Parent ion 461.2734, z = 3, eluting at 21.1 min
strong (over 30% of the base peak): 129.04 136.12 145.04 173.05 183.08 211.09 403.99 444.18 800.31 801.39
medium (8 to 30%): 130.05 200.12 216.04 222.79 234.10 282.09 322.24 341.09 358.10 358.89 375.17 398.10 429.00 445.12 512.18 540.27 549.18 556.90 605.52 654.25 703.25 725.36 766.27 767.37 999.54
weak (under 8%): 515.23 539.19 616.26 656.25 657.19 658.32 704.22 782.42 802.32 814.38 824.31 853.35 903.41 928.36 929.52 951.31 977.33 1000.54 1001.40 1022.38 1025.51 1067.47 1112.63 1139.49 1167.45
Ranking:
* TAPLAKPSTAPLSK (99%)
Formula: C62H108N16O19; Precursor mass error: +0.5 ppm; Cleavages seen: 10 of 13; Stretches of unproven order: T1-A2, P11-L12, S13-K14
Matched peaks:
129.04,y1-H2O
145.04,a2
173.05,b2
216.04,y2-H2O
222.79,y4++
234.10,y2
375.17,b8-NH3++ or b8-H2O++
403.99,y12+++
444.18,y4
445.12,y4 isotope
515.23,y5
556.90,y11++
605.52,y12++
616.26,y6
703.25,y7
704.22,y7 isotope
766.27,b8
782.42,y8-H2O
800.31,y8
801.39,y8 isotope
928.36,y9
999.54,y10
1000.54,y10 isotope
1112.63,y11

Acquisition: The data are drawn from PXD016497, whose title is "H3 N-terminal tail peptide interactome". The sample originates from Xenopus laevis. Recorded for this sample: material: egg extract; extract: biotinylated H3.3 N-terminal tail peptide pull-down, streptavidin beads. Digestion was done with trypsin. Instrument used: Orbitrap Fusion. Fragmentation used: HCD. Fragment tolerance: 0.5 m/z.